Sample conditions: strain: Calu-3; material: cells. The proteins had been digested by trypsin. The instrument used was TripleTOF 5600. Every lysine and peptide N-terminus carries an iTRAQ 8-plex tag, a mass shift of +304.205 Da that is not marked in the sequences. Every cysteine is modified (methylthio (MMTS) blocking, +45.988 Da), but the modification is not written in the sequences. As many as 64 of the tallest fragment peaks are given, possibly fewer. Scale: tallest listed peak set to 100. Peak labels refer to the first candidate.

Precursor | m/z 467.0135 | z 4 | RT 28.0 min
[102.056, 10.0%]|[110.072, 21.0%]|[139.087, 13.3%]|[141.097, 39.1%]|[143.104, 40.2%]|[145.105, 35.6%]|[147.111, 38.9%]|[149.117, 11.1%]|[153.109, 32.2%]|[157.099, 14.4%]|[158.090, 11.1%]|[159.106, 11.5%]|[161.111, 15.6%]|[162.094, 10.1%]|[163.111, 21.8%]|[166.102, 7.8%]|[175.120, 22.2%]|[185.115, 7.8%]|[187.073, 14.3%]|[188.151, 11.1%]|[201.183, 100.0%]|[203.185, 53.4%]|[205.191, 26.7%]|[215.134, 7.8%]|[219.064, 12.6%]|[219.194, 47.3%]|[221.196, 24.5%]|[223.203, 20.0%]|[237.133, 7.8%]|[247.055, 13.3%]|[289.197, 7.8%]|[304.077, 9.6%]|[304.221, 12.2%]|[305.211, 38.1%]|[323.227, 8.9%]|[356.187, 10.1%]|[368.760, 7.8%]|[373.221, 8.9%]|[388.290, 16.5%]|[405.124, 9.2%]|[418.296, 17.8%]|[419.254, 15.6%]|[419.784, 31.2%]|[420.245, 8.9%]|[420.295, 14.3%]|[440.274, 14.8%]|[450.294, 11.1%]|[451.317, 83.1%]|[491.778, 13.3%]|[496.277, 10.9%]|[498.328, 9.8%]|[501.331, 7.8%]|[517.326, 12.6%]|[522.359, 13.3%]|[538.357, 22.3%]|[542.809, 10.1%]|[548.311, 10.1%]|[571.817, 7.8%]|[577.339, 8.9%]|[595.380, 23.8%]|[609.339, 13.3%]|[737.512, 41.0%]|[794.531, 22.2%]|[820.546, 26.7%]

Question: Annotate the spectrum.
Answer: y1 +K 451.317, y2 +S 538.357, y3 +G 595.380, b1 +K 737.512, b2^2+ +T 419.784, b4^2+ +PC 542.809, b2-18 820.546, imm. E 102.056, intact tag 305.211

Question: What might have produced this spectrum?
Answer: {"KTPCGEGSK": "firm"}

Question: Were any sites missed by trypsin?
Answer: Count: 1. Location: after K1.

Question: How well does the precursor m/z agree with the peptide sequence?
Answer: -3.5 ppm, based on a calculated m/z of 467.0151.

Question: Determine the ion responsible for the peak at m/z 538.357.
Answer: m/z 538.357 is labelled y2, which refers to the last 2 residues (SK), charge 1+.

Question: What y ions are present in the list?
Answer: y1, y2 and y3.